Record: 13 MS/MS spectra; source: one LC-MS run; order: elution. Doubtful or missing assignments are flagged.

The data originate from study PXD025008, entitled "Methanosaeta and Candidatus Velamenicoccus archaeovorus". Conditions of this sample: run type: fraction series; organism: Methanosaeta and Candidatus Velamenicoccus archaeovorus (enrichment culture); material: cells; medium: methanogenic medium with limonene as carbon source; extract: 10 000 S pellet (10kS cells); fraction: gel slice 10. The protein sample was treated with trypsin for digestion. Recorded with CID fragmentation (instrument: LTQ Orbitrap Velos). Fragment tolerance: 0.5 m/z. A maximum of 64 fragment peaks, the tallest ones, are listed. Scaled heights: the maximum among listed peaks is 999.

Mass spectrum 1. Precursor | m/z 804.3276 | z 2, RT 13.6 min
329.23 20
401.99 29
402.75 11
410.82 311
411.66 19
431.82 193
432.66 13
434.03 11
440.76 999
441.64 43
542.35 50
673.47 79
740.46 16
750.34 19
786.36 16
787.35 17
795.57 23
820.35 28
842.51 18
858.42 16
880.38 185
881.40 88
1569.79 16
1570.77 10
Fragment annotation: -
Likeliest peptide: no reliable match
Measured neutral mass: 1606.641 Da

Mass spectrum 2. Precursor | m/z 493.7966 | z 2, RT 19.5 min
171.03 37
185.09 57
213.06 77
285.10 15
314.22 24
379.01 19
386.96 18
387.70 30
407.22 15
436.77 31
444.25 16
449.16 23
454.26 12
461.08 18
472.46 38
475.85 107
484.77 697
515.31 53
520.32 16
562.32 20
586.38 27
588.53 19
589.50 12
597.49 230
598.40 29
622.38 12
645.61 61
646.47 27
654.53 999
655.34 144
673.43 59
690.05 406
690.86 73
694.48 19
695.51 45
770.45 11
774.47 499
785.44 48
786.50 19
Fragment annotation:
m/z 484.77: parent-H2O++
m/z 774.47: y8+
m/z 213.06: b2+
m/z 673.43: y7+
m/z 185.09: a2+
m/z 515.31: y5+
m/z 387.70: y8++
m/z 586.38: y6+
m/z 314.22: b3+
Likeliest peptide: VITSAPVTAK
ID confidence: likely, 80%
Measured neutral mass: 985.579 Da

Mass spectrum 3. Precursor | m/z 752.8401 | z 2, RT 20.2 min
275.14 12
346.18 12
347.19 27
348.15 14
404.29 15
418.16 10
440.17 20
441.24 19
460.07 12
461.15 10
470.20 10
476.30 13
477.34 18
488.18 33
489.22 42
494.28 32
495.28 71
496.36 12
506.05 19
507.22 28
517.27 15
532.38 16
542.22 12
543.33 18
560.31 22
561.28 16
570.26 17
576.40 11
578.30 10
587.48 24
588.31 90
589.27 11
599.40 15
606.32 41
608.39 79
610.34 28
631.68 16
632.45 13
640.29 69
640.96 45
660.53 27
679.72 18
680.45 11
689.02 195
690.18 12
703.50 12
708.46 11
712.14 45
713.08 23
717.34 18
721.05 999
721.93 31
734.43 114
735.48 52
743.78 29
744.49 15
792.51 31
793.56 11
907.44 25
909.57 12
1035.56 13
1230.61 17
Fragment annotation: -
Likeliest peptide: no peptide assigned
Measured neutral mass: 1503.666 Da

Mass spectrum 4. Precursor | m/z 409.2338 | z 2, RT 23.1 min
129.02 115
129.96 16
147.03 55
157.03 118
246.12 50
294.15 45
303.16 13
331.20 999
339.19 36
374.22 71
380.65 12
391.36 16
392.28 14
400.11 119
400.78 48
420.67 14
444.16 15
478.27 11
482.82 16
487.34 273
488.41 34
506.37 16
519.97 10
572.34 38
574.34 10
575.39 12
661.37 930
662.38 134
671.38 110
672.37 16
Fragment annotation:
m/z 331.20: b3+
m/z 661.37: y5+
m/z 487.34: y4+
m/z 662.38: y5+ M+1
m/z 400.11: parent-H2O++
m/z 157.03: b2+
m/z 129.02: a2+ or y1-H2O+
m/z 671.38: b6+
m/z 374.22: y3+
m/z 147.03: y1+
m/z 246.12: y2+
m/z 572.34: b5+
m/z 488.41: y4+ M+1
m/z 672.37: b6+ M+1
Likeliest peptide: GVC(+71.04)LQVK
ID confidence: near certain, 98%
Calculated mass: 816.4528 Da; Error: +0.4 ppm; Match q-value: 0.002; Measured neutral mass: 816.453 Da; Stretches of unproven order: G1-V2

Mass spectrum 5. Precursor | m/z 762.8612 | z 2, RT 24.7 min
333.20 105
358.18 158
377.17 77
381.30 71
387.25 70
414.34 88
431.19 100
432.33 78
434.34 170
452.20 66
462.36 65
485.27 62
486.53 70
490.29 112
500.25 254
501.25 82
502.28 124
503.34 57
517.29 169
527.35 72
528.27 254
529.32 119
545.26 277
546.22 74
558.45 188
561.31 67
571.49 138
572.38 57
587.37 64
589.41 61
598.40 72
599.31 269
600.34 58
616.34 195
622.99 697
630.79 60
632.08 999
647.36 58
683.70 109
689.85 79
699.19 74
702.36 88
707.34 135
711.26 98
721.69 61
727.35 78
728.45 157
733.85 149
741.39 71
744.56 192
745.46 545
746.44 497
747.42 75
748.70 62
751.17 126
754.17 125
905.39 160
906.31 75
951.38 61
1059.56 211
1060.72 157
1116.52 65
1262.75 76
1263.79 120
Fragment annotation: -
Likeliest peptide: not identified
Measured neutral mass: 1523.708 Da

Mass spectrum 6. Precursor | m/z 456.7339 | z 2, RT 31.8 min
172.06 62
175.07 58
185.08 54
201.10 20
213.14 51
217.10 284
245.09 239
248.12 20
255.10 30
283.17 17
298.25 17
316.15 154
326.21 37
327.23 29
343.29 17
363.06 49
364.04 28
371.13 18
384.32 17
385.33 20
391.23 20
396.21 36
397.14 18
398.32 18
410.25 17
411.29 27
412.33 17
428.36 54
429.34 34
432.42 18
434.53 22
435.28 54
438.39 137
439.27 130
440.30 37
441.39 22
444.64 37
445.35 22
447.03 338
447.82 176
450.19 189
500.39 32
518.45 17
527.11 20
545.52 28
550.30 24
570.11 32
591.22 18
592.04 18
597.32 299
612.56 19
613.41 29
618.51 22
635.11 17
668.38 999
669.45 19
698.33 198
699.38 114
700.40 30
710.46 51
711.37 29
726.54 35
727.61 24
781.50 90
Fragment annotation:
m/z 668.38: y6+
m/z 597.32: y5+
m/z 217.10: a2+
m/z 245.09: b2+
m/z 450.19: y4+
m/z 316.15: b3+
m/z 781.50: y7+
m/z 175.07: y1+
m/z 363.06: y3+
m/z 550.30: b5+
m/z 669.45: y6+ M+1
Likeliest peptide: MIAFSSTR
ID confidence: very likely, 95%
Calculated mass: 911.4535 Da; Error: -0.3 ppm; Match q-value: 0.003; Measured neutral mass: 911.453 Da; Stretches of unproven order: S6-T7

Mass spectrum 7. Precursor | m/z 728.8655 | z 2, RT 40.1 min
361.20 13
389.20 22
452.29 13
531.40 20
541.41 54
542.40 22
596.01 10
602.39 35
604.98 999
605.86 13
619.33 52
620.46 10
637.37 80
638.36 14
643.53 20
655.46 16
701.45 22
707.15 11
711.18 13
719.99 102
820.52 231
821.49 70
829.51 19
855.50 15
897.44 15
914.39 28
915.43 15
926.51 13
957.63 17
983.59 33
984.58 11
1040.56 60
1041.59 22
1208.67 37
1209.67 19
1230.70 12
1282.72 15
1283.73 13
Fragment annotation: -
Likeliest peptide: no reliable match
Measured neutral mass: 1455.716 Da

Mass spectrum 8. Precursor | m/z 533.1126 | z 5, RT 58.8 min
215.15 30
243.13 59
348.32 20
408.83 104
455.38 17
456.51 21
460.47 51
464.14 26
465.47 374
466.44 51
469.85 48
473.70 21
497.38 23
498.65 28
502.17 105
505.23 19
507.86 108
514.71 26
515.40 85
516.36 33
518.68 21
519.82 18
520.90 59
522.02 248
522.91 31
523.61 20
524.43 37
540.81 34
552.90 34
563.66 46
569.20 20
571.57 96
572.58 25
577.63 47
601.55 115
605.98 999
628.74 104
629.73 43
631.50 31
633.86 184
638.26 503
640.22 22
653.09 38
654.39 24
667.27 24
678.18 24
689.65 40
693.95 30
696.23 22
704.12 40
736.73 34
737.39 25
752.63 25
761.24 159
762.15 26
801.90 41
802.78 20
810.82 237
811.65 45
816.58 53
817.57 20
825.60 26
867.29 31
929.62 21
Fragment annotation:
m/z 465.47: y8++
m/z 522.02: y9++
m/z 810.82: b14++
m/z 761.24: b13++
m/z 507.86: b13+++
m/z 408.83: y7++
m/z 628.74: y11++
m/z 571.57: y10++
m/z 816.58: y7+
m/z 631.50: y5+
m/z 215.15: a2+
m/z 825.60: b7+
m/z 654.39: b11++
m/z 929.62: y8+
m/z 817.57: y7+ M+1
m/z 455.38: b4+
Likeliest peptide: IEIVKIEKPEQVNVILGQSHFIK
ID confidence: near certain, 99%
Calculated mass: 2660.5265 Da; Error: +0.0 ppm; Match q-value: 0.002; Measured neutral mass: 2660.527 Da; Stretches of unproven order: I1-V4, K5-E7, K8-Q11, G17-Q18, S19-K23

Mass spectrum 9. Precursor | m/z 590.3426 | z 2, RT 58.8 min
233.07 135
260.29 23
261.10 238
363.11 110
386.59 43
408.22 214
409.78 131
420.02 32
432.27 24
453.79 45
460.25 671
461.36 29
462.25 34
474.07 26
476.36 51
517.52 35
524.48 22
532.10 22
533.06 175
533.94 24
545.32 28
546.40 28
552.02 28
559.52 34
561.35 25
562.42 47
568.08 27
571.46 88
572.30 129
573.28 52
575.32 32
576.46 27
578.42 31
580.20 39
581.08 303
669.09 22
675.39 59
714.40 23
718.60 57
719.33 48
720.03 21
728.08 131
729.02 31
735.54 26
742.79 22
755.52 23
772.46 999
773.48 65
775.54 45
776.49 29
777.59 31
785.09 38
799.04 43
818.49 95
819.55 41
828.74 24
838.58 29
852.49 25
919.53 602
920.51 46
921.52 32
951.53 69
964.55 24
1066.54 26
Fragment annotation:
m/z 772.46: y8+
m/z 460.25: y9++
m/z 919.53: y9+
m/z 581.08: parent-H2O++
m/z 261.10: b2+
m/z 408.22: b3+
m/z 233.07: a2+
m/z 773.48: y8+ M+1
m/z 675.39: y7+
m/z 562.42: b5+
m/z 920.51: b9+
m/z 921.52: b9+ M+1
m/z 1066.54: y10+
m/z 755.52: y8-NH3+
m/z 260.29: y2+
Likeliest peptide: IFFPGSSALLK
ID confidence: very likely, 95%
Calculated mass: 1178.6699 Da; Error: +0.6 ppm; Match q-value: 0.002; Measured neutral mass: 1178.671 Da; Stretches of unproven order: S6-L9, L10-K11

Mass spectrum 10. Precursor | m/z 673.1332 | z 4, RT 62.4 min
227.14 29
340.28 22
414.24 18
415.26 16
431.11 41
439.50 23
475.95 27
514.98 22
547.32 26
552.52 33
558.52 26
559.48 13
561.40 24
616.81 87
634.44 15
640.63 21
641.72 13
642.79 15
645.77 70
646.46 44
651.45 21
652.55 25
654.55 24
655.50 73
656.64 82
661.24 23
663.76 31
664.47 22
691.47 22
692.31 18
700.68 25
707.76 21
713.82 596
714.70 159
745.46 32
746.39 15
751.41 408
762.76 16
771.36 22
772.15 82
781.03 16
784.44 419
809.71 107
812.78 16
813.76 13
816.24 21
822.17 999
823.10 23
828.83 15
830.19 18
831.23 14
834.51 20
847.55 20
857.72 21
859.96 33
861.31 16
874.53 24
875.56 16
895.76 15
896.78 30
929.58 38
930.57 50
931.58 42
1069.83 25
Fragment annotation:
m/z 822.17: y23+++
m/z 713.82: y20+++
m/z 784.44: b15++ or y22+++
m/z 751.41: y21+++
m/z 645.77: y12++
m/z 552.52: b5+
m/z 227.14: b2+
m/z 700.68: b13++
m/z 1069.83: y20++
m/z 340.28: b3+
Likeliest peptide: LLLVIPNIVHTSVPAGDPSHNQIVR
ID confidence: very likely, 90%
Calculated mass: 2688.5075 Da; Error: -1.4 ppm; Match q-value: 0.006; Measured neutral mass: 2688.504 Da; Stretches of unproven order: P6-V13, P14-R25

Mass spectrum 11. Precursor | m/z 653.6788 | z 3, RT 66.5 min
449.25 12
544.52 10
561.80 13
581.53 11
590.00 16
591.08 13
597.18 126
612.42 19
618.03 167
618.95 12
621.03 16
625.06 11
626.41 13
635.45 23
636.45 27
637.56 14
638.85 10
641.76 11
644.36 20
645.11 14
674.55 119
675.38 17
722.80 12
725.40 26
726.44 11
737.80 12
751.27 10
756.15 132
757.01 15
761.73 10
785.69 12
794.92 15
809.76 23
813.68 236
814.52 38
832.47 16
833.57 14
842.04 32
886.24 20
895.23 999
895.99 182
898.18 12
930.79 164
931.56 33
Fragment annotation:
m/z 895.23: y15++
m/z 813.68: y14++
m/z 618.03: y11++
m/z 930.79: y16++
m/z 756.15: y13++
m/z 597.18: y15+++
m/z 674.55: y12++
m/z 725.40: b6+
m/z 726.44: b6+ M+1
Likeliest peptide: VAYDYLGGESLFLIDRK
ID confidence: very likely, 90%
Calculated mass: 1958.0149 Da; Error: -0.2 ppm; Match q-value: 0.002; Measured neutral mass: 1958.015 Da; Stretches of unproven order: G7-K17

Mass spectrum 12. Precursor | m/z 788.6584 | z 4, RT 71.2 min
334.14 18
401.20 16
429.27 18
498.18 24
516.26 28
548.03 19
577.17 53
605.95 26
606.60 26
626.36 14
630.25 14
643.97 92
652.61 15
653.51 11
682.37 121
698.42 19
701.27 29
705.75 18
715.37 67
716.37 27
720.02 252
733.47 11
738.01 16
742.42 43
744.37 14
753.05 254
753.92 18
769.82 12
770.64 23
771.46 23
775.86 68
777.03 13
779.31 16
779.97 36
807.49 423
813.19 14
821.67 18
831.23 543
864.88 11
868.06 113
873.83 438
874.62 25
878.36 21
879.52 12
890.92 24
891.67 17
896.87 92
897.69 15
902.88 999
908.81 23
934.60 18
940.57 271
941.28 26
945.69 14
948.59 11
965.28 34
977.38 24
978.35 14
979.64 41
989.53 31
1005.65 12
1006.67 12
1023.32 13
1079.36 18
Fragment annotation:
m/z 902.88: y25+++
m/z 831.23: y23+++
m/z 873.83: y24+++
m/z 807.49: y22+++
m/z 940.57: y26+++
m/z 753.05: y21+++
m/z 720.02: y20+++
m/z 682.37: y19+++
m/z 643.97: y18+++
m/z 896.87: y25-H2O+++ or y25-NH3+++
m/z 715.37: b7-H2O+
m/z 577.17: y16+++
m/z 965.28: y18++
m/z 516.26: b5-H2O+
m/z 977.38: b9-H2O+
m/z 908.81: y17++
m/z 878.36: b8-H2O+
m/z 978.35: b9-H2O+ M+1
m/z 879.52: b8-H2O+ M+1
Likeliest peptide: EGFLSQAYVLDISSPGLDRPLATAGDFRR
ID confidence: near certain, 98%
Calculated mass: 3150.6098 Da; Error: -1.7 ppm; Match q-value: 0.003; Measured neutral mass: 3150.604 Da; Stretches of unproven order: E1-F3, S14-R29

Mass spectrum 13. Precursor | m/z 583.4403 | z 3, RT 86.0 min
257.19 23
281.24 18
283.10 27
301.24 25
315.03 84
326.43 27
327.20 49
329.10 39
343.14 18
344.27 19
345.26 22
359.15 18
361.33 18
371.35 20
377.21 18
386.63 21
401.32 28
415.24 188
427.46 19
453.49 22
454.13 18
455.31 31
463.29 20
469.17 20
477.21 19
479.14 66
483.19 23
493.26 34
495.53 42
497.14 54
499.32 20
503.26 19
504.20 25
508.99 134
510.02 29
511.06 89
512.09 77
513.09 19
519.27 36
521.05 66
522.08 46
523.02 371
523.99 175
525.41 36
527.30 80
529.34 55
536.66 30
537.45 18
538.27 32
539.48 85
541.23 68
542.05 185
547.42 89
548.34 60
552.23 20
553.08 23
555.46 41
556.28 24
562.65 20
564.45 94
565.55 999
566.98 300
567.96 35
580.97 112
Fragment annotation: -
Likeliest peptide: unassigned
Measured neutral mass: 1747.299 Da